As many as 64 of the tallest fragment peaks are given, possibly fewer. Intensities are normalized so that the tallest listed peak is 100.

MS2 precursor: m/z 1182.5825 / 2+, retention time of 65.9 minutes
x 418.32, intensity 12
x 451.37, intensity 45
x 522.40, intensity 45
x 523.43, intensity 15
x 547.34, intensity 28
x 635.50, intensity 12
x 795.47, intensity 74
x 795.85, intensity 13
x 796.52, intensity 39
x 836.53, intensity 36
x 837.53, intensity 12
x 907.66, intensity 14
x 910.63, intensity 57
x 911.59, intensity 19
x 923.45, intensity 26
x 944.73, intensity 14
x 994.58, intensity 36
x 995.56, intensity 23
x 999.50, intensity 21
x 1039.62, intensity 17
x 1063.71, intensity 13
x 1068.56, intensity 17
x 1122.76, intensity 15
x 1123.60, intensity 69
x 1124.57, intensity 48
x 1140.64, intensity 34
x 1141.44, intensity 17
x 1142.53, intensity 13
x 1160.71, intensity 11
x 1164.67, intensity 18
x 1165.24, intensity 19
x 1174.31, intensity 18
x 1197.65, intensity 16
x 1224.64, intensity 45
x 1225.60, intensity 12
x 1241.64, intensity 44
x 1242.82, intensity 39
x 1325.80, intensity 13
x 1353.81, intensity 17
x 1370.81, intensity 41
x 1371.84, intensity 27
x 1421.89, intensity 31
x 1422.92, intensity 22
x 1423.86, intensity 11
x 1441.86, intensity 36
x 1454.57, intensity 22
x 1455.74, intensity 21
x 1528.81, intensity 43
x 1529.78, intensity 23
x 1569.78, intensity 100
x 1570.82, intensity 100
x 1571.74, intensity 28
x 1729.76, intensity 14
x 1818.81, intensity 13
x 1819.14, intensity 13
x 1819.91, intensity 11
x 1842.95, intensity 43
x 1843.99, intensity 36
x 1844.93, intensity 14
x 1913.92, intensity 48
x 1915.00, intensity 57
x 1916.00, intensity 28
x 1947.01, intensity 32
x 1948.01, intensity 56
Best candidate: [TMTpro]-IEC[Carbamidomethyl]ESAETTEDC[Carbamidomethyl]IAK[TMTpro]
Estimated probability: 0.99
Mods: a TMTpro tag on the N-terminus, carbamidomethylation on C3, carbamidomethylation on C12 and a TMTpro tag on K15 | Formula: C85[13C]14H164N20[15N]4O37S2 | Mass error: +1.0 ppm | Intensity explained: 72% | Cleavages seen: 13 of 14 | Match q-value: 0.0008 | Observed mass: 2363.150 Da | Residues the ladder does not order: C3-E4
Labelled peaks: {"418.32": "b1", "451.37": "y1", "522.40": "y2", "523.43": "y2 isotope", "547.34": "b2", "635.50": "y3", "795.47": "y4", "836.53": "b4", "837.53": "b4 isotope", "910.63": "y5", "911.59": "y5 isotope", "923.45": "b5", "994.58": "b6", "995.56": "b6 isotope", "1039.62": "y6", "1123.60": "b7", "1124.57": "b7 isotope", "1140.64": "y7", "1224.64": "b8", "1225.60": "b8 isotope", "1241.64": "y8", "1242.82": "y8 isotope", "1325.80": "b9", "1353.81": "y9-17", "1370.81": "y9", "1371.84": "y9 isotope", "1441.86": "y10", "1528.81": "y11", "1529.78": "y11 isotope", "1569.78": "b11", "1570.82": "b11 isotope", "1729.76": "b12", "1842.95": "b13", "1843.99": "b13 isotope", "1913.92": "b14", "1915.00": "b14 isotope", "1947.01": "y14"}

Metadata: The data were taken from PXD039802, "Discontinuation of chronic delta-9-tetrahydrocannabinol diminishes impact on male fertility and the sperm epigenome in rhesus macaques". The sample was taken from Macaca mulatta. Recorded for this sample: run type: fraction series; material: seminal fluid; mixed conditions: pre-THC, moderate THC, heavy THC and post-discontinuation samples plus pooled reference. Cleaved with trypsin. Tandem mass spectra were obtained on Orbitrap Fusion. Expect fragment mass errors of up to 0.5 m/z.